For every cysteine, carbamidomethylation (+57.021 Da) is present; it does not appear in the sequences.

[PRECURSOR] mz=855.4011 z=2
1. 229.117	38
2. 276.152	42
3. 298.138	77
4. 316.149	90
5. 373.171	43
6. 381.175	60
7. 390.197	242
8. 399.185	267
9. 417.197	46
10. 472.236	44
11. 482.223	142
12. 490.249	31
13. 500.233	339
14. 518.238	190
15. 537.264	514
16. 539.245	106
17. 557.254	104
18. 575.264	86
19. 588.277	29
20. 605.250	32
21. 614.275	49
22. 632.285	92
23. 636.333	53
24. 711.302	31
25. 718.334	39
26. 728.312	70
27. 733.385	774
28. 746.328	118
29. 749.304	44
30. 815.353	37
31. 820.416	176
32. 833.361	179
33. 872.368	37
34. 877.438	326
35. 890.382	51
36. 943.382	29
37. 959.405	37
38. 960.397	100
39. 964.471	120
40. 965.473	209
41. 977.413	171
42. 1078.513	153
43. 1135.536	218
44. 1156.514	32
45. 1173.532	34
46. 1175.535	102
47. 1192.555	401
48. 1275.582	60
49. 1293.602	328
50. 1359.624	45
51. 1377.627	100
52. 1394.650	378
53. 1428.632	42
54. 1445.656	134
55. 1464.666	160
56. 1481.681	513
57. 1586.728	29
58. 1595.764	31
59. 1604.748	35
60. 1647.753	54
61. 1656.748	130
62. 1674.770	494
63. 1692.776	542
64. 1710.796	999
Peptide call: DLSTTGGNSGSPVFNEK
Confidence: 99%
Theoretical neutral mass: 1708.7904 Da
Mass error: -1.6 ppm
Matched intensity: 67%
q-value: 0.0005
Taxon: Staphylococcus aureus
Observed mass: 1708.788 Da
Termini: one end was not made by the enzyme
Fragment matches:
y6 733.39
y4 537.26
y15 1481.68
y12 1192.56
y14 1394.65
b5-H2O 500.23
y13 1293.60
y8 877.44
b4-H2O 399.19
y3 390.20
y11 1135.54
b5 518.24
b9 833.36
y7 820.42
b11 977.41
y15-NH3 1464.67
y10 1078.51
y9 964.47
b8 746.33
b6-H2O 557.25
y12-NH3 1175.54
y14-NH3 1377.63
b7 632.29
b3 316.15
b6 575.26
b3-H2O 298.14
b8-H2O 728.31
y13-H2O 1275.58
y5 636.33
b10 890.38
b7-H2O 614.28
b4 417.20
y3-NH3 373.17
y2 276.15
a8 718.33
b2 229.12
b10-H2O 872.37
b9-H2O 815.35
b11-H2O 959.41
b13 1173.53
b13-NH3 1156.51
a5 490.25

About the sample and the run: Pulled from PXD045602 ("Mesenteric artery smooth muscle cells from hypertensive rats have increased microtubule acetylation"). Biological source: Rattus norvegicus. Recorded for this sample: material: mesenteric artery; extract: anti-acetylated tubulin immunoprecipitation, trypsin and Glu-C digest. Proteolysis: trypsin. Run on timsTOF Pro. Fragments with a clear isotope pattern were recalculated as singly charged ions.